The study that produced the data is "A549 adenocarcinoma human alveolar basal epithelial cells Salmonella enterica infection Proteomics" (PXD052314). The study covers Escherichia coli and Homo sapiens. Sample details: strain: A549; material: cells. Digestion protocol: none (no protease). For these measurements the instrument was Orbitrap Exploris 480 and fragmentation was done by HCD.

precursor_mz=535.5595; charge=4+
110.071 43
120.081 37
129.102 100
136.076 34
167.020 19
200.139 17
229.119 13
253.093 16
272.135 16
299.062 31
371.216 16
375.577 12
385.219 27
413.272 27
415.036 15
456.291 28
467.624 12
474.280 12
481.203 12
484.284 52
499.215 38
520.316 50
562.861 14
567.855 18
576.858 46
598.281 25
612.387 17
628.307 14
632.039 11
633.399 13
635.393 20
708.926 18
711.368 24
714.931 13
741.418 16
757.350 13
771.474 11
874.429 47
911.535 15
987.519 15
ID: RDIVKEVAKIIYIVHDEV
Reliability: 99%
Modified residues: none; Intensity explained: 64%; Bonds covered: 12 of 17; Source protein: Proteasome subunit alpha type-3 (PSMA3, P25788); Residues: 188-205; Precursor neutral mass: 2138.209 Da; Order taken from the database: R1-D2, V7-A8, H15-V18
Annotation: Imm-H 110.071 | Imm-Y 136.076 | AK internal 200.139 | y2-H2O 229.119 | HD internal 253.093 | b2 272.135 | b6²⁺ 371.216 | b3 385.219 | a4 456.291 | y4-H2O 481.203 | b4 484.284 | y4 499.215 | b9²⁺ 520.316 | b10-H2O²⁺ 567.855 | b10²⁺ 576.858 | y5 598.281 | b5 612.387 | b11²⁺ 633.399 | y6 711.368 | b12²⁺ 714.931 | b6 741.418 | b13²⁺ 771.474 | y7 874.429 | b8 911.535 | y8 987.519